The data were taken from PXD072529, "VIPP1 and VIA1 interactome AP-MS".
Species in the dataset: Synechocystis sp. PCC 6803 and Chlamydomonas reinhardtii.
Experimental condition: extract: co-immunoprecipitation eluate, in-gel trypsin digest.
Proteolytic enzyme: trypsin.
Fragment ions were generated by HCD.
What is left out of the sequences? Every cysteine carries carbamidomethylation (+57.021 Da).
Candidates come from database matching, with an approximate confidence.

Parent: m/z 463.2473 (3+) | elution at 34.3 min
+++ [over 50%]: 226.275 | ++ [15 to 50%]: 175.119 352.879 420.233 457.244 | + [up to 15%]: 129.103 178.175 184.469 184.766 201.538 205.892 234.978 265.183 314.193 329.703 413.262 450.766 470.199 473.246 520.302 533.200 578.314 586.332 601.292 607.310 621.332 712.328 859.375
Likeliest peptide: ESDRLEEVVRR
Reliability: 99%
Chemical formula: C56H98N20O21; Backbone bonds with an ion: 8 of 10; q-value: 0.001; Protein: TROVE domain-containing protein (CHLRE_17g726850v5, A0A2K3CQP7); Protein positions: 692-702; Species: Chlamydomonas reinhardtii
Labelled peaks: y1 (175.119); y4^2 (265.183); y2-17 (314.193); y5^2 (329.703); y8^3 (352.879); y3-17 (413.262); y10^3 (420.233); y7^2 (450.766); precursor-18^3 (457.244); b4-18 (470.199); y8-17^2 (520.302); y9^2 (586.332); b5 (601.292); b10^2 (607.310); y10-17^2 (621.332); b6-18 (712.328); b7 (859.375)